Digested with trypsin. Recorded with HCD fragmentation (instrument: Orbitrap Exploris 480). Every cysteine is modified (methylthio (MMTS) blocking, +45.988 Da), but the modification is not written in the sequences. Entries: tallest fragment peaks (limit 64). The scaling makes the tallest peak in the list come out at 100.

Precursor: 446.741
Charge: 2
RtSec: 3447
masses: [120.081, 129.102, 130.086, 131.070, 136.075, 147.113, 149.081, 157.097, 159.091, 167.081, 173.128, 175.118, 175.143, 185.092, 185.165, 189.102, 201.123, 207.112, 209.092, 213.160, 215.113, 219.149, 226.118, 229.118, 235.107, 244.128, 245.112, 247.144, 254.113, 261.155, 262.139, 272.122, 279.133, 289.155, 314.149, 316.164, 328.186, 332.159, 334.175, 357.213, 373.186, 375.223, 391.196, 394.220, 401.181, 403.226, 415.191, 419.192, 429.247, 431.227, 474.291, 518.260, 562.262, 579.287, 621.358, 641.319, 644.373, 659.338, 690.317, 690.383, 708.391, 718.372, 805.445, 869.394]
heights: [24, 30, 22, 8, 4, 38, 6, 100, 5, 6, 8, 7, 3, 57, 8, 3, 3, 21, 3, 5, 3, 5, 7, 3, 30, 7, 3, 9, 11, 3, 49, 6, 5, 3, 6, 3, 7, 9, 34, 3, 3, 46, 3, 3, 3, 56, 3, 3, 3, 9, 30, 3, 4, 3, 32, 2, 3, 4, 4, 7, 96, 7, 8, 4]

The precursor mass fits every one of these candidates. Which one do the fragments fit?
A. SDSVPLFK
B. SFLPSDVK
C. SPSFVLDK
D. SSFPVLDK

Answer: C (SPSFVLDK).

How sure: 0.99
Marked peaks: 120.081: Imm-F, 129.102: y1-H2O+, 130.086: y1-NH3+, 147.113: y1+, 157.097: a2+, 167.081: b2-H2O+, 185.092: b2+, 185.165: internal VL-CO, 201.123: internal LD-CO, 207.112: internal SF-CO, 213.160: internal VL, 219.149: internal FV-CO, 229.118: internal LD, 235.107: internal SF, 244.128: a3+, 245.112: y2-NH3+, 247.144: internal FV, 254.113: b3-H2O+, 262.139: y2+, 272.122: b3+, 314.149: internal PSF-H2O, 316.164: internal SFV-H2O, 328.186: internal VLD, 332.159: internal PSF, 334.175: internal SFV, 357.213: y3-H2O+, 375.223: y3+, 391.196: a4+, 394.220: y7-H2O++, 401.181: b4-H2O+, 403.226: y7++, 419.192: b4+, 431.227: internal PSFV, 474.291: y4+, 518.260: b5+, 621.358: y5+, 659.338: internal PSFVLD, 690.383: y6-H2O+, 708.391: y6+, 805.445: y7+